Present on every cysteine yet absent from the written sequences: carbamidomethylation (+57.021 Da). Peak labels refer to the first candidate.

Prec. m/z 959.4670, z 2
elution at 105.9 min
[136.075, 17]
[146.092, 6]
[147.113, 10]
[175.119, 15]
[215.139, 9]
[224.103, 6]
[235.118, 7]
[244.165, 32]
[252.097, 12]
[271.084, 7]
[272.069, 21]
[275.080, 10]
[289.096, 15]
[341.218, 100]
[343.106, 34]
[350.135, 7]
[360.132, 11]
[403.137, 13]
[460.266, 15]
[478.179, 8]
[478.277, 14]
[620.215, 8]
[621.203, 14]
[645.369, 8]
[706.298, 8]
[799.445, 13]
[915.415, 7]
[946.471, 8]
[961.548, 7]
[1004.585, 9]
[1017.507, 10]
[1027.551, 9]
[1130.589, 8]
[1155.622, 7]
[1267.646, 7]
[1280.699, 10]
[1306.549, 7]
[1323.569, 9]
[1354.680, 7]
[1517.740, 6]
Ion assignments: {"147.113": "y1", "244.165": "y2", "341.218": "y3", "478.277": "y4", "1004.585": "y9", "1280.699": "y11", "289.096": "b2", "360.132": "b3", "460.266": "y4-H2O", "271.084": "b2-H2O", "272.069": "b2-NH3", "343.106": "b3-NH3", "620.215": "b5-H2O", "621.203": "b5-NH3", "1323.569": "b11-H2O", "235.118": "internal-HP", "350.135": "internal-AYD", "136.075": "imm Y"}
Match: QCAYDFESNIIVHPPK 90%
Mods: only the fixed ones
Molecular formula: C86H128N22O26S
Calculated monoisotopic mass: 1916.9091 Da
Bond coverage: 8 of 15
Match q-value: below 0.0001
Stretches of unproven order: Q1-C2, Y4-D5, F6-E7, S8-V12

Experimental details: Species of origin: Schistosoma mansoni. The sample: material: male head; time: adult, 45 days after mouse infection; sex: male. The proteins underwent trypsin digestion.